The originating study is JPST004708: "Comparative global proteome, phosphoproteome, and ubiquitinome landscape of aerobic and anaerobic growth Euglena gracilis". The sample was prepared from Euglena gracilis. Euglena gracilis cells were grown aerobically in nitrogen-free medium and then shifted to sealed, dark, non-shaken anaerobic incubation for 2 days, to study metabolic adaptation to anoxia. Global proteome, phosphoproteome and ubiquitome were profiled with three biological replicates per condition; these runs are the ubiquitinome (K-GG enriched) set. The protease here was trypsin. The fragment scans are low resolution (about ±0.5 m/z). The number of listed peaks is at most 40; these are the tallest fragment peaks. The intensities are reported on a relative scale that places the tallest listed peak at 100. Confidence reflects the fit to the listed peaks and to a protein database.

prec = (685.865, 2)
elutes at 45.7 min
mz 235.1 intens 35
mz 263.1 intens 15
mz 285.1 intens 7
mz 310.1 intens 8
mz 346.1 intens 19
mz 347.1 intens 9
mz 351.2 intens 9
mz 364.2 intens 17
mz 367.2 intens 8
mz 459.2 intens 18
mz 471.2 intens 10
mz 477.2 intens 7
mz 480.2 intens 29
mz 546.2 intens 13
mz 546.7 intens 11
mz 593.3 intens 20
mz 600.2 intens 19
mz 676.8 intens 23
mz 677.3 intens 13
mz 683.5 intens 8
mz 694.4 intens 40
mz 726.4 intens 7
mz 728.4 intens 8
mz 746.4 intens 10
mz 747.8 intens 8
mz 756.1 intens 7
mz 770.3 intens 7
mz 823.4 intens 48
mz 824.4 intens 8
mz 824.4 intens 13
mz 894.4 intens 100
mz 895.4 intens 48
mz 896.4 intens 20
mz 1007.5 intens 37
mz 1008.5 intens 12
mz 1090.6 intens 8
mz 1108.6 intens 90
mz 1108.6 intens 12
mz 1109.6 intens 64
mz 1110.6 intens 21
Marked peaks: y8 894.4, y10 1108.6, y8 M+1 895.4, y7 823.4, y6 694.4, y9 1007.5, a2 235.1, y4 480.2, prec-H2O^2 676.8, y5 593.3, b3-H2O 346.1, b4-H2O 459.2, b3 364.2, b2 263.1, y9 M+1 1008.5, y3 351.2, y10-H2O 1090.6, y7 M+1 824.4, b4 477.2
Shortlist:
1. YVTLAETIEGFK - confident, 99%
Cleavages seen: 8 of 11
Protein match: ATP synthase subunit beta, chloroplastic (atpB, P31476)
Location: 437-448
Neutral mass: 1369.715 Da
Residues whose order the peaks leave open: Y1-V2, G10-K12